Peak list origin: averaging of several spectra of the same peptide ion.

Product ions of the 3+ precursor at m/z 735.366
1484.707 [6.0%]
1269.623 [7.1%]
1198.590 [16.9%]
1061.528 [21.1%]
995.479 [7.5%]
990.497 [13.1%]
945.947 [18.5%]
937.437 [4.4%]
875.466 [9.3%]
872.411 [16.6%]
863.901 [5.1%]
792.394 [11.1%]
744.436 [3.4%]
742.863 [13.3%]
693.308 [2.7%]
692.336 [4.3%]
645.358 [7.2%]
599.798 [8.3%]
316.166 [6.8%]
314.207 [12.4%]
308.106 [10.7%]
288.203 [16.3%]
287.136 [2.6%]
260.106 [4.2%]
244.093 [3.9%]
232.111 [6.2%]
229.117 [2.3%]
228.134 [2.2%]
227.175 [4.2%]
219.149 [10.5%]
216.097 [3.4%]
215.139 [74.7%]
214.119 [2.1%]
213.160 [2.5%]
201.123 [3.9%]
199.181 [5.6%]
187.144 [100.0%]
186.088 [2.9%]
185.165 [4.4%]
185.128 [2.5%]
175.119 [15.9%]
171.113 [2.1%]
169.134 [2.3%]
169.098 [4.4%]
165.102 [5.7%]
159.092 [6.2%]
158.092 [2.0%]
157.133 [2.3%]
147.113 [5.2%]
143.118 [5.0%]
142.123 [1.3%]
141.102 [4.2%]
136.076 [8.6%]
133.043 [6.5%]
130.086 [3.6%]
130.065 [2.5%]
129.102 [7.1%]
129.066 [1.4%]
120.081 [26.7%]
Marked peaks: 187.144 is a2, 215.139 is b2, 120.081 is Imm-F, 1061.528 is y9, 945.947 is y16++, 1198.590 is y10, 872.411 is y15++, 288.203 is y2, 175.119 is y1, 742.863 is y13++, 990.497 is y8, 314.207 is b3, 792.394 is y14++, 308.106 is FC(cam) internal, 875.466 is y7, 599.798 is y10++, 995.479 is y17++, 645.358 is y5, 1269.623 is y11, 133.043 is Imm-C(cam), 232.111 is C(cam)V-CO internal, 1484.707 is y13, 863.901 is y15-NH3++, 185.165 is LV-CO internal, 937.437 is y16-NH3++, 692.336 is y12++, 260.106 is C(cam)V internal, 201.123 is VT internal, 216.097 is TN internal, 186.088 is NA internal, 287.136 is TNA internal, 213.160 is LV internal, 229.117 is VE internal, 158.092 is y1-NH3
Match: TLVFC(cam)VTNAHADMVVEELR
How sure: near certain, 99%
Other contenders: none close
Modified residues: carbamidomethylation on C5 | Explained intensity: 82% | Bond coverage: 14 of 18 | Protein match: Type I restriction enzyme EcoKI endonuclease subunit (hsdR, P08956) | Position in protein: 727-745 | Organism: Escherichia coli | Stretches of unproven order: T1-L2, M13-V14, V15-E17

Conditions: Organism(s): Escherichia coli. Tandem mass spectra were obtained by HCD.